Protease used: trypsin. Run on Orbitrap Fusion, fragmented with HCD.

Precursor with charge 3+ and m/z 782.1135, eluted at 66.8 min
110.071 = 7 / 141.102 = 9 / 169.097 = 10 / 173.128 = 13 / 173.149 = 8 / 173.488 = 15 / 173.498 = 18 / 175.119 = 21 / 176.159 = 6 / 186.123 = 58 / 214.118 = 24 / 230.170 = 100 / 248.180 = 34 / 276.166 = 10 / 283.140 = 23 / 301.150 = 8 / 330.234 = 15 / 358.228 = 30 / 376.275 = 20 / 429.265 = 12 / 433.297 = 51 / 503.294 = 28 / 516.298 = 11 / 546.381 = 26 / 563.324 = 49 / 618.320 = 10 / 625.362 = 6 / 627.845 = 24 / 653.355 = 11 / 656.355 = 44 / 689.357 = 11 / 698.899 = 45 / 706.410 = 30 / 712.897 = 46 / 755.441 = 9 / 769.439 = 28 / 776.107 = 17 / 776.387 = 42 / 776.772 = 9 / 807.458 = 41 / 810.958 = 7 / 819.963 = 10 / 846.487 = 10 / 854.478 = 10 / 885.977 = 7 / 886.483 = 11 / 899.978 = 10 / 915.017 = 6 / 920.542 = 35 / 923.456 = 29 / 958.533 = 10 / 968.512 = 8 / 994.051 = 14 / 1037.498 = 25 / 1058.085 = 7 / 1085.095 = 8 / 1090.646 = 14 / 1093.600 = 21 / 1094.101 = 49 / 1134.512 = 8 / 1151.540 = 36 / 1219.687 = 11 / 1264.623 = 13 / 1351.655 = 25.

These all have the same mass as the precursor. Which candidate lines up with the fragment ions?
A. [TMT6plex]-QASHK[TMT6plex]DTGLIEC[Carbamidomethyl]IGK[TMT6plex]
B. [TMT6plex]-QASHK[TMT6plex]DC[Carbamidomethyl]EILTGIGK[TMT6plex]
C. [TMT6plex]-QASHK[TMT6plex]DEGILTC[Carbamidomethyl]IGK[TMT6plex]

[TMT6plex]-QASHK[TMT6plex]DEGILTC[Carbamidomethyl]IGK[TMT6plex], labeled C. The counts of b and y ions that match are 18 for A, 14 for B and 23 for C.

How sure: 0.99
Peaks accounted for: y1 +K[TMT6plex] = 376.275, y2 +G = 433.297, y3 +I = 546.381, y4 +C[Carbamidomethyl] = 706.410, y5 +T = 807.458, y6 +L = 920.542, y8 +GI = 1090.646, y9 +E = 1219.687, y11++ +K[TMT6plex]D = 846.487, y12++ +H = 915.017, y13++ +S = 958.533, y14++ +A = 994.051, b1 +[TMT6plex]-Q = 358.228, b2 +A = 429.265, b3 +S = 516.298, b4 +H = 653.355, b6++ +K[TMT6plex]D = 563.324, b7++ +E = 627.845, b8++ +G = 656.355, b9++ +I = 712.897, b10++ +L = 769.439, b11++ +T = 819.963, b12++ +C[Carbamidomethyl] = 899.978, b11-H2O++ = 810.958, a1 = 330.234, a4 = 625.362, precursor-H2O+++ = 776.107, imm H = 110.071, intact tag = 230.170